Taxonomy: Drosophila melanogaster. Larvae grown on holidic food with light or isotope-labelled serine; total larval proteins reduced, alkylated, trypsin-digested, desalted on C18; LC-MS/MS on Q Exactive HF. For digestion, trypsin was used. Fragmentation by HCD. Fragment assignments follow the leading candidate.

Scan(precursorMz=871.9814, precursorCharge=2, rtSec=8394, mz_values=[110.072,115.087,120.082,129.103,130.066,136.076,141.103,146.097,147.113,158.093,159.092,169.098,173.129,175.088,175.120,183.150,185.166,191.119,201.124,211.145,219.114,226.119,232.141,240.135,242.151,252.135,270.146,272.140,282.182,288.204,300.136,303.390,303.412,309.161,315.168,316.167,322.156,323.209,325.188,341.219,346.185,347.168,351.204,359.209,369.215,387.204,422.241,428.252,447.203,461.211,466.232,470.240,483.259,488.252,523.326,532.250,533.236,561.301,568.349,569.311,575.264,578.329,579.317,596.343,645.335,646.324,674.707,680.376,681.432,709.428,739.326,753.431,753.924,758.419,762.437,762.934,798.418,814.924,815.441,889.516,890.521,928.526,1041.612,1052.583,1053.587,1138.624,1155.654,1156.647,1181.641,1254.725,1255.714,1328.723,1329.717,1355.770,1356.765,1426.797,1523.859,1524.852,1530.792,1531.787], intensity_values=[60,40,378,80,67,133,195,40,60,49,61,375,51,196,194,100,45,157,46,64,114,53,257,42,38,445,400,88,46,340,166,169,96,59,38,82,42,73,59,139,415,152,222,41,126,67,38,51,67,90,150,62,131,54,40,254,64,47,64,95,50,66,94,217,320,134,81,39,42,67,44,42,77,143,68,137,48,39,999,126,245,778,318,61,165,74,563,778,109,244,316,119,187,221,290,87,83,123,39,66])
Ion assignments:
175.12: y1 +R
232.14: y2 +G
346.19: y3 +N
461.21: y4 +D
532.25: y5 +A
645.34: y6 +L
758.42: y7 +L
815.44: y8 +G
928.53: y9 +L
1041.61: y10 +L
1155.65: y11 +N
578.33: y11 2+
1254.73: y12 +V
1355.77: y13 +T
1426.80: y14 +A
1523.86: y15 +P
762.44: y15 2+
219.11: b2 +FA
316.17: b3 +P
387.20: b4 +A
488.25: b5 +T
158.09: y1-NH3
798.42: y8-NH3
1138.62: y11-NH3
753.43: y15-H2O 2+
753.92: y15-NH3 2+
470.24: b5-H2O
569.31: b6-H2O
191.12: a2
359.21: a4
141.10: internal-AP-CO
169.10: internal-AP
173.13: internal-TV-CO
201.12: internal-TV
240.14: internal-APA
252.14: internal-PAT-H2O
270.15: internal-PAT
315.17: internal-TVN
341.22: internal-NLL
369.22: internal-PATV
428.25: internal-TVNL
483.26: internal-PATVN
596.34: internal-PATVNL
120.08: imm(F)
762.93: y15 2+ iso1
1356.77: y13 iso1
1524.85: y15 iso1
Candidates, best first:
- FAPATVNLLGLLADNGR selected as M+1 (prob. 85%)
- something else (prob. 15%)
Modified residues: none
Elemental formula: C78H128N22O23
Calculated mass: 1740.9523 Da
Backbone bonds with an ion: 15 of 16
Measured neutral mass: 1741.948 Da (M+1 peak)
Order not fixed by the main ion series: F1-A2